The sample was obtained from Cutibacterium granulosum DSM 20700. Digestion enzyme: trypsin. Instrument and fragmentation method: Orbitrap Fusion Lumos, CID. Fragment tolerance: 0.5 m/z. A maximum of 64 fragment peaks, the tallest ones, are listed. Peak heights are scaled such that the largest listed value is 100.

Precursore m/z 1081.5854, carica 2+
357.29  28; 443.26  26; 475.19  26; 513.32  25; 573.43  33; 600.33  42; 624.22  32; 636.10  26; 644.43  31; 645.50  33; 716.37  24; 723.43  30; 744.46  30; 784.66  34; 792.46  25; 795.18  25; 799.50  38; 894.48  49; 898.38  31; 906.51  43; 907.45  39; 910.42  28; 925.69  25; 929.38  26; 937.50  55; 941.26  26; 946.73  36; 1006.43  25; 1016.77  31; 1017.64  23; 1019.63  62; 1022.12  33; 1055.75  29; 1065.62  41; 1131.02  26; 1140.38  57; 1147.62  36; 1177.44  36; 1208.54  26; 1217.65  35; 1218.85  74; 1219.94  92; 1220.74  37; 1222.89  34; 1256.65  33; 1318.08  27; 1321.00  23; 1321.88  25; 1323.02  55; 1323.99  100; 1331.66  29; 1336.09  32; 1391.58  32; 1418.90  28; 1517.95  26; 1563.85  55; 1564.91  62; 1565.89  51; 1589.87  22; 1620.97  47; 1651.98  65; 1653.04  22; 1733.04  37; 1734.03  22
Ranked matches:
  M[Oxidation]LAELAVSDQAAFAQLVAVAK	0.90
Formula: C96H160N24O30S | Error: +5.1 ppm | Explained intensity: 14% | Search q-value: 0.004 | Protein's organism: Cutibacterium granulosum | Order not shown by the fragments: M1-L5, D9-A12, A14-Q15, L16-K21
Identified fragments: b4-H2O = 443.26; y6 = 600.33; b6 = 645.50; a7 = 716.37; b7 = 744.46; y16++ = 795.18; y8 = 799.50; y9 = 946.73; y13 = 1331.66; y14 = 1418.90; y15 = 1517.95